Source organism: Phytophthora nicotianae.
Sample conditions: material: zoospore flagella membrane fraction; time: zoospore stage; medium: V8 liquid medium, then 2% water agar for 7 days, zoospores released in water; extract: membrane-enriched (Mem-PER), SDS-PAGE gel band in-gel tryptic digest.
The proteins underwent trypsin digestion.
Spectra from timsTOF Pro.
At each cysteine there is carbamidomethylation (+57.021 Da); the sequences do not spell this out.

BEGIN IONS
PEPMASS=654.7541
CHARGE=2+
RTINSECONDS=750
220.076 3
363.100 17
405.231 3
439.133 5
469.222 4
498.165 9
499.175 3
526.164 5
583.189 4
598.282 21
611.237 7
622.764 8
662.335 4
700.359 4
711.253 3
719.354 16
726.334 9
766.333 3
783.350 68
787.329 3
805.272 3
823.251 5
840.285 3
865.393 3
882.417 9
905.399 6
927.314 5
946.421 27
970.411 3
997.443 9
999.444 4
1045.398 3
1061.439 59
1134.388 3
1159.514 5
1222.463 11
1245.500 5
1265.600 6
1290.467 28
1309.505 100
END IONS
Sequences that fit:
- SCDYGQEM(ox)FR (99%)
PTMs: oxidation on M8
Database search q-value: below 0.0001
Neutral mass: 1307.494 Da
Residues the ladder does not order: M8-F9
Fragment ions: 220.076 = a2, 363.100 = b3, 439.133 = int(CDY), 469.222 = y3, 498.165 = a4, 526.164 = b4, 583.189 = b5, 611.237 = y9^2+, 711.253 = b6, 719.354 = y6-CH4SO, 726.334 = y5, 766.333 = y6-NH3, 783.350 = y6, 823.251 = b7-NH3, 840.285 = b7, 882.417 = y7-CH4SO, 946.421 = y7, 997.443 = y8-CH4SO, 1061.439 = y8, 1134.388 = b9